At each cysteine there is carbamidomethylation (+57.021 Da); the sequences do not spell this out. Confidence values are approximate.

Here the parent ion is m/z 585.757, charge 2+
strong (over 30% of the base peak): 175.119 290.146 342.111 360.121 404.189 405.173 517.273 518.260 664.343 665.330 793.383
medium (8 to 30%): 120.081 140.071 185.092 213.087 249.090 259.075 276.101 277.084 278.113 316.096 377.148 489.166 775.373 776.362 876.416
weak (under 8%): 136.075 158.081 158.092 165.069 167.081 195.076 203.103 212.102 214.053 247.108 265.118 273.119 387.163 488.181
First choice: ETM[Oxidation]QFLN[Deamidated]DR (0.70); else ETM[Oxidation]Q[Deamidated]FLNDR (0.15)
The fragments leave the site open.
Observed mass: 1169.499 Da
Ions assigned, taking the likeliest candidate: y2 = 290.146, y1 = 175.119, y6 = 793.383, y3 = 405.173, b3-18 = 360.121, y5 = 665.330, y4 = 518.260, TM[Oxidation]Q internal = 377.148, y6-17 = 776.362, b4-17 = 489.166, M[Oxidation]Q internal = 276.101, b2-18 = 213.087, y7-64 = 876.416, immonium F = 120.081, y6-18 = 775.373, TM[Oxidation] internal = 249.090, b4-18 = 488.181, y3-18 = 387.163, y1-17 = 158.092, a2 = 203.103, y2-17 = 273.119

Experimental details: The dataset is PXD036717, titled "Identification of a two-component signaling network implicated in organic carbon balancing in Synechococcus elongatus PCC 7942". The sample comes from Synechococcus elongatus PCC 7942 = FACHB-805. Recorded for this sample: strain: PCC 7942; material: cells; genotype: sucrose export strain (CscB-SPS); extract: streptavidin-enriched biotinylated proteins; comparison: RpaA-APEX2 bait versus parent strain without fusion. Proteins were cut into peptides with trypsin. Acquired on Q Exactive. Processing: isotope clusters collapsed and converted to charge 1; other peaks left as measured.